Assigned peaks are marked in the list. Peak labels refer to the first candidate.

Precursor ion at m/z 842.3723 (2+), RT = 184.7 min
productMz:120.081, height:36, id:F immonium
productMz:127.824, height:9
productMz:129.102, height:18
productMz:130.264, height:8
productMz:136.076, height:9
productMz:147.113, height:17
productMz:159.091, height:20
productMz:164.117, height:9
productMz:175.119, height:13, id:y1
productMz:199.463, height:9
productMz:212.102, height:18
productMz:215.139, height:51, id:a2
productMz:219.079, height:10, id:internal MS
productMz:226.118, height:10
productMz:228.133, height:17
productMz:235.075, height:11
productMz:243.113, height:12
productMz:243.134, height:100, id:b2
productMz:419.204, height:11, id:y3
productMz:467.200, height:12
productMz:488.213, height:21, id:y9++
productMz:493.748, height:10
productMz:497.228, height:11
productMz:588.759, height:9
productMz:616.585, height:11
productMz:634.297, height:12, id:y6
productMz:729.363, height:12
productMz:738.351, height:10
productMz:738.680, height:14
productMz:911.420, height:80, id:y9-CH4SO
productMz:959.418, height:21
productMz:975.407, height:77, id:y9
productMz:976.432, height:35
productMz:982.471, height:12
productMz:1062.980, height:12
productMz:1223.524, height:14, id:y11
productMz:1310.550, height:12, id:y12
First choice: LEMSFTPEDGSAPM(+15.99)R [confident, 99%]
Modified residues: oxidation on M14; Chemical formula: C70H110N18O26S2; Error: +1.2 ppm; Explained intensity: 57%; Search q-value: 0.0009; Protein match: Isocitrate dehydrogenase [NADP] (TRIADDRAFT_35221, B3RKG9); Location: 135-149; Measured neutral mass: 1682.730 Da; Residues whose order the peaks leave open: L1-E2, F5-T6, P7-D9, G10-A12, P13-M14

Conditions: The sample was prepared from Trichoplax sp. H2. Experimental condition: material: whole animals. Digestion: trypsin. Note that the data were acquired on Q Exactive with HCD fragmentation.